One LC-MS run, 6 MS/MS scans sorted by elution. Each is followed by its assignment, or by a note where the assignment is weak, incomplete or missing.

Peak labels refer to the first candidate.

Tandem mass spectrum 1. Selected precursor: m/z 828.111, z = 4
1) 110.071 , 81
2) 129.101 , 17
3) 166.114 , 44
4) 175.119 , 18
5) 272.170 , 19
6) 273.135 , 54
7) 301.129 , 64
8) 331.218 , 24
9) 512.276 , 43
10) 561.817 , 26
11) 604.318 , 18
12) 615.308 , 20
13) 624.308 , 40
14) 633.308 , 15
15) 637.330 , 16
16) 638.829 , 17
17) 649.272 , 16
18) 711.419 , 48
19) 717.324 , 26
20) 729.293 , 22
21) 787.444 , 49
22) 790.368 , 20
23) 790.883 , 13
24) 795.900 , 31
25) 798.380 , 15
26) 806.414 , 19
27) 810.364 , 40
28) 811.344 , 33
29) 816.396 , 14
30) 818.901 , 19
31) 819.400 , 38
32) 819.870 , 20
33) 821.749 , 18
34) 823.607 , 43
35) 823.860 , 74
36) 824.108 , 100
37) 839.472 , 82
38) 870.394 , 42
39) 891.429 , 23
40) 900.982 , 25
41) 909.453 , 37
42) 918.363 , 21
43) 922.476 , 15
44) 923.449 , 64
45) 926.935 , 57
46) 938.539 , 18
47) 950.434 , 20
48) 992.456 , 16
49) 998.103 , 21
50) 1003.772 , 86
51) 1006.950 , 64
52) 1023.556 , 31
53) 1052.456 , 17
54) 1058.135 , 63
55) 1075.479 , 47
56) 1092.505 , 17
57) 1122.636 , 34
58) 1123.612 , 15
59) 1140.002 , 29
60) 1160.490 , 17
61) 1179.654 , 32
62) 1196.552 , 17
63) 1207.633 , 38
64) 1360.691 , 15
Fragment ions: y1 175.119; y2 331.218; y2++ 166.114; y11++ 633.308; y14++ 790.368; y15++ 870.394; y16++ 926.935; y17++ 1006.950; y18++ 1075.479; y18+++ 717.324; y19++ 1140.002; y20++ 1196.552; y24+++ 950.434; y25+++ 1003.772; y26+++ 1058.135; b2 301.129; b7 918.363; b9 1160.490; b10++ 649.272; b11++ 729.293; a2 273.135; p-H2O++++ 823.607; p-NH3++++ 823.860; imm H 110.071; p-NH3++++ 13C 824.108
Candidate: HYC[+57.0215]SQNQIEHC[+57.0215]LC[+57.0215]SNLGVTSLSC[+57.0215]DDRR [very strong]
Formula: C131H209N45O48S4 | Calculated monoisotopic mass: 3308.4179 Da | Matched intensity: 50% | Neutral mass: 3308.415 Da | Order not fixed by the main ion series: S4-Q7, S14-L16, G17-D25

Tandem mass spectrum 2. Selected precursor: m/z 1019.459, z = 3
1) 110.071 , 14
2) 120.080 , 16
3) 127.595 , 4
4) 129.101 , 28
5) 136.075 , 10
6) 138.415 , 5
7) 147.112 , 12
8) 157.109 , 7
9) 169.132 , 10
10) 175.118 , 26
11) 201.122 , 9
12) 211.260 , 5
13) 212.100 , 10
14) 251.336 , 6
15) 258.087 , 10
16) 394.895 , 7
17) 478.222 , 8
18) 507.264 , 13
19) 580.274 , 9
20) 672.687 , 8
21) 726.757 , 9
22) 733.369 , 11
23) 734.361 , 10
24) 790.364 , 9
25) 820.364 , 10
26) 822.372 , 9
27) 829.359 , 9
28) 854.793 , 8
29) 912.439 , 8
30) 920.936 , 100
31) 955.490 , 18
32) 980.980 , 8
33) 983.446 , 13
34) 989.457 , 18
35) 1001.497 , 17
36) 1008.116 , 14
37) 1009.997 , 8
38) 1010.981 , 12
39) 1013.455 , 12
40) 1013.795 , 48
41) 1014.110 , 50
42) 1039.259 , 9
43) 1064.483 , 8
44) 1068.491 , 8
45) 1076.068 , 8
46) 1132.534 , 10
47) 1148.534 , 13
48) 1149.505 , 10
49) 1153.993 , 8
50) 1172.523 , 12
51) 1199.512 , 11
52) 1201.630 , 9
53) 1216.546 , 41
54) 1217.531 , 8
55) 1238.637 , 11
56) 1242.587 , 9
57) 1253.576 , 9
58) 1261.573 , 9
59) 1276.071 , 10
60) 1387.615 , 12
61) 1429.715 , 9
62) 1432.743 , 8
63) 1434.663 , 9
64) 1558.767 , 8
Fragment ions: y1 175.118; y5 507.264; y7 733.369; y16++ 920.936; y1-H2O 157.109; y9-NH3 989.457; b11-NH3 1199.512; b15-NH3++ 820.364; b20-NH3++ 1153.993; p-H2O+++ 1013.455; p-NH3+++ 1013.795; imm F 120.080
Candidate: RPC[+57.0215]ANGATC[+57.0215]LDGINRFSC[+57.0215]LC[+57.0215]PEGFAGR [weak]
Neutral mass: 3055.355 Da

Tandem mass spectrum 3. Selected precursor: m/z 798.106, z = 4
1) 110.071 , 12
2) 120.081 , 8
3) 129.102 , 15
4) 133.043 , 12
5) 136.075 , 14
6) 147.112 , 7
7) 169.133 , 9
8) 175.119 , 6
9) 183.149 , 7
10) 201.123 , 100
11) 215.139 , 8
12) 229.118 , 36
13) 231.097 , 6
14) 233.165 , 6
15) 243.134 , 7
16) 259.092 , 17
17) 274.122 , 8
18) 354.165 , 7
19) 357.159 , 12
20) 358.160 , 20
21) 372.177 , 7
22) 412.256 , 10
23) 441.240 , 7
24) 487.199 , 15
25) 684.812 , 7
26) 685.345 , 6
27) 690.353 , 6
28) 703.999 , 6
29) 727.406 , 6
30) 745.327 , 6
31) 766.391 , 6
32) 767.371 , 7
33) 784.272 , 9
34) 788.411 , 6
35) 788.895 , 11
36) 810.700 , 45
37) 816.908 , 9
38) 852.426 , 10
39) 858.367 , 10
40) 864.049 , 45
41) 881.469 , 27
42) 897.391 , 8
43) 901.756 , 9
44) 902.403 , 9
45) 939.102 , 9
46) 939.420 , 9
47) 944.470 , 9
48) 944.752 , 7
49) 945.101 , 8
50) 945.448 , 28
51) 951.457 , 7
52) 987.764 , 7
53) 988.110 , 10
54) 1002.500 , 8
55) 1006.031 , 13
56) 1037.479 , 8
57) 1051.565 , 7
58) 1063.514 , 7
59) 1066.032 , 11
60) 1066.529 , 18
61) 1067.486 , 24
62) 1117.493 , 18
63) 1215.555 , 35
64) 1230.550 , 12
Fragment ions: y1 147.112; y7 897.391; y9 1067.486; y10 1230.550; y16++ 951.457; y18++ 1037.479; y19++ 1117.493; y19+++ 745.327; y21++ 1215.555; y21+++ 810.700; y22+++ 864.049; y23+++ 901.756; y24+++ 944.752; y25+++ 987.764; b2 229.118; b3 358.160; b4 487.199; y1-H2O 129.102; a2 201.123; internal-LT 215.139; internal-EE-CO 231.097; internal-LE 243.134; internal-EE 259.092; internal-LC[+57.0215] 274.122; internal-LEE-H2O 354.165; internal-C[+57.0215]PV 357.159; internal-LEE 372.177; imm H 110.071; imm C(cam) 133.043; imm Y 136.075
Candidate: DLEELC[+57.0215]PVC[+57.0215]GDKVSGYHYGLLTC[+57.0215]ESC[+57.0215]K [strong]
Formula: C134H209N35O47S4 | Calculated monoisotopic mass: 3188.3923 Da | Matched intensity: 62% | Neutral mass: 3188.395 Da | Order not fixed by the main ion series: D1-L2, P7-V8, G10-D11, K12-H17, G19-L20, L21-C26

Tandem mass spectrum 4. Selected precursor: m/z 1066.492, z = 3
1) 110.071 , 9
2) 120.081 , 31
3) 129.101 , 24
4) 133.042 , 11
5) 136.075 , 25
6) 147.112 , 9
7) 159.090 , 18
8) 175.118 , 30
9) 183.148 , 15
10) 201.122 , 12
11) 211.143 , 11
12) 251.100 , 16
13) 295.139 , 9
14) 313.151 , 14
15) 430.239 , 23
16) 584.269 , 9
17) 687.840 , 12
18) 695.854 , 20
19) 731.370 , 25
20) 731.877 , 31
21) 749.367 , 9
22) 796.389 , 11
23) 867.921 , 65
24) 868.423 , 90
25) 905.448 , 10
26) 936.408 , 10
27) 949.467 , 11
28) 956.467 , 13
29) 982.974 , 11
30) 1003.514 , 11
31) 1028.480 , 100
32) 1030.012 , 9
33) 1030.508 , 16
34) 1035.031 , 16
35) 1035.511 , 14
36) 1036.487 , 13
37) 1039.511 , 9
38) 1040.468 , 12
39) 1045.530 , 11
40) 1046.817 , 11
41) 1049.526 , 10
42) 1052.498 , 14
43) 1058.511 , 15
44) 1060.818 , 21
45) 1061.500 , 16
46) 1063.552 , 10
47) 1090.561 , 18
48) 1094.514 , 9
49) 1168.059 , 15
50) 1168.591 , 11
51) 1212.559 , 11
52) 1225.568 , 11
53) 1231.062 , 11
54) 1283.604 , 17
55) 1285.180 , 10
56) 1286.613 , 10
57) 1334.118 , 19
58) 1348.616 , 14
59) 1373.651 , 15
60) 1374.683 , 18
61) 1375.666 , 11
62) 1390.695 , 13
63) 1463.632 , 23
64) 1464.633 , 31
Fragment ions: y1 175.118; y4 430.239; y11 1390.695; y11++ 695.854; y12++ 731.370; y15++ 867.921; b10 1348.616; b11 1463.632; a2 201.122; p-NH3+++ 1060.818; imm F 120.081; imm C(cam) 133.042; imm W 159.090; y12++ 13C 731.877; y15++ 13C 868.423; b11 13C 1464.633
Candidate: DLRENFC[+57.0215]WNLDGSEAPWC[+57.0215]FTLRPGTR [weak]
Neutral mass: 3196.454 Da

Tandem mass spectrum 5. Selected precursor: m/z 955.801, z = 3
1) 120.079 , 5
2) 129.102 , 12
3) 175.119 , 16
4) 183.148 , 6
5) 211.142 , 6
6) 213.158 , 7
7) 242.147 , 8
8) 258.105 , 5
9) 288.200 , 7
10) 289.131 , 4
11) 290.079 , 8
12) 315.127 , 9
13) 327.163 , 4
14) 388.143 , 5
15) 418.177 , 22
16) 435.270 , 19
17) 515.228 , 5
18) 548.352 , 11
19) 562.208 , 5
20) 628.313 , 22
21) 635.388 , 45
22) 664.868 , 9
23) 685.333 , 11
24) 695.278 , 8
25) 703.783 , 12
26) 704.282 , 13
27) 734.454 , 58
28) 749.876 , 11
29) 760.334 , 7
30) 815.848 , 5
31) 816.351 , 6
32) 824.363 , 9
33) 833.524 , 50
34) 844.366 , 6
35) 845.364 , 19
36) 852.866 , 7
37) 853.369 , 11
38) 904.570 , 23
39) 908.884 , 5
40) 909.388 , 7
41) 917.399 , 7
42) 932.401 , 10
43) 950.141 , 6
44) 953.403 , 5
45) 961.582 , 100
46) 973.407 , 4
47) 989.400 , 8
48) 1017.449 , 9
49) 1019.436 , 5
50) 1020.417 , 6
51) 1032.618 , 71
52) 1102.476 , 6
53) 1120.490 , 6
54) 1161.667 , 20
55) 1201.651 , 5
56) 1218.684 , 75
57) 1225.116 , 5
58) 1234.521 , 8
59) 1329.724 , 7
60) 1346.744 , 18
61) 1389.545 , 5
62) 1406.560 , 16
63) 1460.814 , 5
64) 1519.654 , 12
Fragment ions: y1 175.119; y2 288.200; y3 435.270; y4 548.352; y5 635.388; y6 734.454; y7 833.524; y8 904.570; y9 961.582; y10 1032.618; y11 1161.667; y12 1218.684; y13 1346.744; b2 289.131; b3 418.177; b4 515.228; b5 628.313; b6 685.333; b7 845.364; b8 932.401; b9 1019.436; b10 1120.490; b11 1234.521; b13 1406.560; b13++ 703.783; b14 1519.654; b14++ 760.334; b15++ 824.363; b16++ 852.866; b17++ 917.399; y12-NH3 1201.651; y13-NH3 1329.724; y13-H2O++ 664.868; b10-H2O 1102.476; b13-NH3 1389.545; b13-NH3++ 695.278; b15-NH3++ 815.848; b16-NH3++ 844.366; b17-NH3++ 908.884; p-NH3+++ 950.141; internal-PL-CO 183.148; internal-PL 211.142; internal-C[+57.0215]E 290.079; internal-QGE 315.127; internal-TNGD 388.143; imm F 120.079; b13++ 13C 704.282; b15-NH3++ 13C 816.351; b16++ 13C 853.369; b17-NH3++ 13C 909.388
Candidate: KC[+57.0215]EPLGC[+57.0215]SSTNGDLQGEAGAVVSIFLR [very strong]
Formula: C120H197N35O42S2 | Calculated monoisotopic mass: 2864.3797 Da | Matched intensity: 90% | Neutral mass: 2864.381 Da | Order not fixed by the main ion series: K1-C2, G12-D13

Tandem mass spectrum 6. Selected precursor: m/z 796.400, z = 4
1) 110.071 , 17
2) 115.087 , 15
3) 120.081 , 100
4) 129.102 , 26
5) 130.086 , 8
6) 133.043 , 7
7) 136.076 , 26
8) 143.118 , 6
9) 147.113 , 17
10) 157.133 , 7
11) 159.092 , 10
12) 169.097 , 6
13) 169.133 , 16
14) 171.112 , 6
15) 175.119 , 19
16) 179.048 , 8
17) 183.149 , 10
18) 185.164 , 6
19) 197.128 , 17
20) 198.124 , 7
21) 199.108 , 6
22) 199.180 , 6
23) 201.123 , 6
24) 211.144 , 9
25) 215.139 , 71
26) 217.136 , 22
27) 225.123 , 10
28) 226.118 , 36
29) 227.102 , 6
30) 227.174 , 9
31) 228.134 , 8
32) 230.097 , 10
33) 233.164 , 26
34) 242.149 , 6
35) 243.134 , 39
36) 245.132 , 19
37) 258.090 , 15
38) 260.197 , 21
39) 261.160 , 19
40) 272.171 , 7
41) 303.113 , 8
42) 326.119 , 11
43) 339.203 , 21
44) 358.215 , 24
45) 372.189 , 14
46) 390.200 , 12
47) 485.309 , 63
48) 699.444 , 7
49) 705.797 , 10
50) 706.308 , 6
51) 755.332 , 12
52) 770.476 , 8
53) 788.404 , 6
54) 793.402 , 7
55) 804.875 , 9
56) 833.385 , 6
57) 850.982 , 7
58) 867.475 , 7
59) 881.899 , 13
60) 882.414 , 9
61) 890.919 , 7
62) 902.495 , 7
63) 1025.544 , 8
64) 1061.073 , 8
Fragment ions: y1 147.113; y2 260.197; y4 485.309; y6 699.444; y7 770.476; y14++ 850.982; y17++ 1025.544; y18++ 1061.073; y20+++ 793.402; b2 243.134; b3 390.200; y1-H2O 129.102; y1-NH3 130.086; b2-H2O 225.123; b3-H2O 372.189; a2 215.139; internal-VA-CO 143.118; internal-VA 171.112; internal-LP-CO 183.149; internal-PQ-CO 198.124; internal-LP 211.144; internal-LM-CO 217.136; internal-PQ 226.118; internal-PC[+57.0215]-CO 230.097; internal-LF-CO 233.164; internal-QL 242.149; internal-LM 245.132; internal-PC[+57.0215] 258.090; internal-LF 261.160; internal-MGN 303.113; internal-LPQ 339.203; imm H 110.071; imm F 120.081; imm C(cam) 133.043; imm Y 136.076
Candidate: ELFLMGNPC[+57.0215]ASFDHYREFVVATLPQLK [strong]
Formula: C146H220N36O40S2 | Calculated monoisotopic mass: 3181.5729 Da | Matched intensity: 71% | Neutral mass: 3181.571 Da | Order not fixed by the main ion series: E1-L2, L4-N7, P8-C9, S11-D13, H14-V20, T22-L23, P24-Q25

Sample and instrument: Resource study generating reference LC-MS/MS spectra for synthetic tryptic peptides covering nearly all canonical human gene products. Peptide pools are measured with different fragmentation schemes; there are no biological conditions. Experimental condition: run type: standard. Fragmentation technique: HCD. Source: synthetic peptides.